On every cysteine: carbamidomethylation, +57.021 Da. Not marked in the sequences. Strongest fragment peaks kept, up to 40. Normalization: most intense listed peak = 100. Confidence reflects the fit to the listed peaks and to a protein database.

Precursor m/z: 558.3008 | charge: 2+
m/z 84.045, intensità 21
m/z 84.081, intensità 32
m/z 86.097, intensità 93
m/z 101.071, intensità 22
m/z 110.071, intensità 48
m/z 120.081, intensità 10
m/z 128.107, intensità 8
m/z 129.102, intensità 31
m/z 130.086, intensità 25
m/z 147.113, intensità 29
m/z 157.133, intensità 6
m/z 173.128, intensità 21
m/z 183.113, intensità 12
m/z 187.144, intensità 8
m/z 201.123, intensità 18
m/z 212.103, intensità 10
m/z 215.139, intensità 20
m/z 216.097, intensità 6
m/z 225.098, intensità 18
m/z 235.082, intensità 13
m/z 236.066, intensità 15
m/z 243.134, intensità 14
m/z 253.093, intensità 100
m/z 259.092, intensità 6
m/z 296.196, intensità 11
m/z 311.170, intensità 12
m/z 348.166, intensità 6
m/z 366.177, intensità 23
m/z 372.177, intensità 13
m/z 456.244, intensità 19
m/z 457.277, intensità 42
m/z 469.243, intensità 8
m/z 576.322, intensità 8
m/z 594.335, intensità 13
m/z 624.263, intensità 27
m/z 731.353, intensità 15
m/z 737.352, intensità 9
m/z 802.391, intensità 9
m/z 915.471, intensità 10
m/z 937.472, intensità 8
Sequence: VTLASSTPPDK
Match probability: 0.99
Modifications: none
Chemical formula: C48H82N12O18
Monoisotopic mass: 1114.5870 Da
Intensity explained: 42%
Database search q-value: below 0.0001
Source protein: Peptidase S1 domain-containing protein (TRIADDRAFT_53164, B3RNH1)
Order taken from the database: V1-T2, S5-T7, P8-D10
Ion assignments: 147.11 [y1 +K]; 456.24 [y4 +PPD]; 731.35 [y7 +SST]; 366.18 [y7 2+]; 802.39 [y8 +A]; 915.47 [y9 +L]; 201.12 [b2 +VT]; 129.10 [y1-H2O]; 130.09 [y1-NH3]; 183.11 [b2-H2O]; 296.20 [b3-H2O]; 173.13 [a2]; 84.08 [Imm-K-NH3]; 86.10 [Imm-L/I]

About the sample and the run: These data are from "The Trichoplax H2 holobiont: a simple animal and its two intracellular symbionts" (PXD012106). Organism(s): Trichoplax sp. H2. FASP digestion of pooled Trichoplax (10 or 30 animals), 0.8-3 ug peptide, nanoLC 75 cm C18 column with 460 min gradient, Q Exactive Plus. Recorded for this sample: material: whole animals. Proteins were cut into peptides with trypsin. Tandem mass spectra were obtained by HCD.